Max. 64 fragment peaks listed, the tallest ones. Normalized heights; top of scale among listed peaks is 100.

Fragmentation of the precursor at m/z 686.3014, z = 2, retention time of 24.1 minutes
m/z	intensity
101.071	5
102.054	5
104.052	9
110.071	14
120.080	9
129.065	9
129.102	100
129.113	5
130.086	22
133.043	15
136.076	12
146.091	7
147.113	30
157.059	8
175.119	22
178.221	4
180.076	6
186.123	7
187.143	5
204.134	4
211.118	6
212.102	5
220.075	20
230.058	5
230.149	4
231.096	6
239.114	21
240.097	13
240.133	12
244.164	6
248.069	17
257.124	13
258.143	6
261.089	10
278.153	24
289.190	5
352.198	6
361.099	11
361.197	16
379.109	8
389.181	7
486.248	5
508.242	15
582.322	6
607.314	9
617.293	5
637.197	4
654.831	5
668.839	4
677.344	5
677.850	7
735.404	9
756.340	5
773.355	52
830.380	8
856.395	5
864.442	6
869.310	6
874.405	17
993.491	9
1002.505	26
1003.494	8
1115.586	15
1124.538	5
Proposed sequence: C(cam)SMEEKVTEMK [99%]
Mods: carbamidomethylation on C1; Backbone bonds with an ion: 8 of 10; Measured neutral mass: 1370.588 Da; Residues whose order the peaks leave open: C1-S2, T8-E9
Fragment annotation: 147.113 (y1), 278.153 (y2), 508.242 (y4), 607.314 (y5), 735.404 (y6), 864.442 (y7), 993.491 (y8), 1124.538 (y9), 248.069 (b2), 379.109 (b3), 637.197 (b5), 129.102 (y1-H2O), 130.086 (y1-NH3), 389.181 (y3-H2O), 230.058 (b2-H2O), 361.099 (b3-H2O), 133.043 (a1), 220.075 (a2), 102.054 (imm. E), 104.052 (imm. M)

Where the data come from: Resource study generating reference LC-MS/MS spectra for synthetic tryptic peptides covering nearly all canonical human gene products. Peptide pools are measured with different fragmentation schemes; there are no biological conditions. Method used for fragmentation: HCD. No biological sample was used; the peptides were synthesised.